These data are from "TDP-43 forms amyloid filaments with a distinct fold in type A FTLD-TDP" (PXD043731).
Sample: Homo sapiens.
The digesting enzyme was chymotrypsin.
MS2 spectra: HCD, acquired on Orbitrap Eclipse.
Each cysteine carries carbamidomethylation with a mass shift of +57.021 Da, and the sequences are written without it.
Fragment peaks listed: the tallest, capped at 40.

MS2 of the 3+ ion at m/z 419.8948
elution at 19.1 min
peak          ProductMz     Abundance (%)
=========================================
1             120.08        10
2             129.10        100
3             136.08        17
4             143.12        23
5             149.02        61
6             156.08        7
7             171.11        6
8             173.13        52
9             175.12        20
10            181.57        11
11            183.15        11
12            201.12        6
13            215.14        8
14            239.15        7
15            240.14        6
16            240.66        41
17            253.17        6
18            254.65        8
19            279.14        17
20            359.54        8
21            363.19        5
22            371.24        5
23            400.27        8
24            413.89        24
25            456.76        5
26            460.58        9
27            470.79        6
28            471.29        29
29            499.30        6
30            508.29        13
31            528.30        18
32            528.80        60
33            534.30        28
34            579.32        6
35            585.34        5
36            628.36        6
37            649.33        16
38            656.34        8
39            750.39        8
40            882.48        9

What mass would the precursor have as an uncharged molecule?
Taking the proton mass 1.00728 off the m/z and then multiplying by 3 gives 1256.663 Da.

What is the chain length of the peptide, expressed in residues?
Peptide length = 10 residues.

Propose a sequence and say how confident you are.
IRTHTDVRPY
Assignment confidence: confident

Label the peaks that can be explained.
m/z 534.30: y4+
m/z 413.89: precursor-H2O+++
m/z 136.08: Y immonium
m/z 279.14: y2+
m/z 649.33: y5+
m/z 508.29: b4+
m/z 750.39: y6+
m/z 254.65: b4++
m/z 253.17: b2-NH3+
m/z 371.24: b3+

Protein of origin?
Transcription factor HIVEP3 (HIVEP3, Q5T1R4), residues 1773 to 1782 (not unique: other genes encoding it, 2).

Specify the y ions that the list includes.
y2, y4, y5 and y6.